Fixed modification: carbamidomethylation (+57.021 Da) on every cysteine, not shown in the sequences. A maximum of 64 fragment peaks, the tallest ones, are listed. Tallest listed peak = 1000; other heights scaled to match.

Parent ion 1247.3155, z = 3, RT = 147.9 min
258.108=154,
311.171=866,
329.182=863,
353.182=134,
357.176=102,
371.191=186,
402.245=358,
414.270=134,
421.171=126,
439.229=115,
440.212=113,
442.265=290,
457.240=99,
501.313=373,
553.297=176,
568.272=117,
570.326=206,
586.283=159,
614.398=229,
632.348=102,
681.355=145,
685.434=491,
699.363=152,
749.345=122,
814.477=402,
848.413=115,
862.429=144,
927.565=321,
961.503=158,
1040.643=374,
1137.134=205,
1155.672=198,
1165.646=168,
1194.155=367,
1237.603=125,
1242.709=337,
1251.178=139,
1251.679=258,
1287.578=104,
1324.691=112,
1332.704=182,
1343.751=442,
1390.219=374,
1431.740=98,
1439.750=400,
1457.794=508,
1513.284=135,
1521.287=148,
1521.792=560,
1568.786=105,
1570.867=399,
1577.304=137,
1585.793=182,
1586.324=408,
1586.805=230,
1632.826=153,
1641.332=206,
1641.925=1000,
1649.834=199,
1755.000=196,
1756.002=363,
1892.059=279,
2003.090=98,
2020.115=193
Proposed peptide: ISQIQEYVDYNGGPGVQHIALNTSDIIEAIVNLR - 99%
Modified residues: none
Molecular formula: C165H263N45O54
Precursor error: +0.8 ppm
Share of listed intensity explained: 82%
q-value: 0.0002
Protein: 4-hydroxyphenylpyruvate dioxygenase (hpda, A0A671TRB6)
Position in protein: 250-283
Organism: Sparus aurata
Precursor neutral mass: 3738.925 Da
Identified fragments:
402.245  y3
501.313  y4
614.398  y5
685.434  y6
814.477  y7
927.565  y8
1040.643  y9
1155.672  y10
1242.709  y11
1343.751  y12
1457.794  y13
1570.867  y14
1641.925  y15
1755.000  y16
1892.059  y17
2020.115  y18
1137.134  y21^2
1165.646  y22^2
1194.155  y23^2
1251.178  y24^2
1332.704  y25^2
1390.219  y26^2
1439.750  y27^2
1521.287  y28^2
1585.793  y29^2
1649.834  y30^2
329.182  b3
442.265  b4
570.326  b5
699.363  b6
862.429  b7
961.503  b8
2003.090  y18-17
1577.304  y29-17^2
1641.332  y30-17^2
311.171  b3-18
553.297  b5-17
681.355  b6-18
414.270  a4
258.108  QE internal
353.182  IQE-18 internal
371.191  IQE internal
421.171  QEY internal
457.240  SQIQ internal
632.348  PGVQHI internal
1251.679  y24^2 13C
1756.002  y16 13C

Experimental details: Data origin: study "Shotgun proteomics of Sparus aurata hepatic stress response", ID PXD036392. The sample was prepared from Sparus aurata. Digestion: trypsin. Acquisition was done on Q Exactive.